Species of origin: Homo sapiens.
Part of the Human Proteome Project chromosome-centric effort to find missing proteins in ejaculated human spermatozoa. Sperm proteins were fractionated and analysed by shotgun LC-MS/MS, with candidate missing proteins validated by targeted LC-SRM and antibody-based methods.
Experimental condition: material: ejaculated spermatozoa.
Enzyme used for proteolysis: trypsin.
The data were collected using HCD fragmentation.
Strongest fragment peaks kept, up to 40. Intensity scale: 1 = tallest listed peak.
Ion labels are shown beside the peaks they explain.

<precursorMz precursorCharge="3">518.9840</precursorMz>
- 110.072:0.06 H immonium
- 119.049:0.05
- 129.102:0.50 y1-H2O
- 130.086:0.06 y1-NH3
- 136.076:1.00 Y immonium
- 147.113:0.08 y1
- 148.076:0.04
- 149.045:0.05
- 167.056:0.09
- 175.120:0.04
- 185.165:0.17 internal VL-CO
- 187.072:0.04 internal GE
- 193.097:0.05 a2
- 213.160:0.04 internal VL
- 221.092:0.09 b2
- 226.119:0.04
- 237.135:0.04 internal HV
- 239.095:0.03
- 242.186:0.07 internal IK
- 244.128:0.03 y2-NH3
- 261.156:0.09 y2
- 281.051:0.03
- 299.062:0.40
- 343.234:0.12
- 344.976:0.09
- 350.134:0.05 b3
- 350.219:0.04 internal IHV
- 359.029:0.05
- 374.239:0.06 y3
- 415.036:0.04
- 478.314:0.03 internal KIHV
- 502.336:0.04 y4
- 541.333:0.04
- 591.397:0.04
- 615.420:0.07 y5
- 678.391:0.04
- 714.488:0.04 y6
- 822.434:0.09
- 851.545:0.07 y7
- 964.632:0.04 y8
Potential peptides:
* YGEIKIHVLKLNK (prob. 99%)
Modified residues: none
Monoisotopic mass: 1553.9293 Da
Share of listed intensity explained: 68%
Backbone bonds with an ion: 10 of 12
Protein: Nuclear pore membrane glycoprotein 210-like (NUP210L, Q5VU65)
Position in protein: 536-548
Precursor neutral mass: 1553.930 Da
Residues whose order the peaks leave open: Y1-G2, I4-K5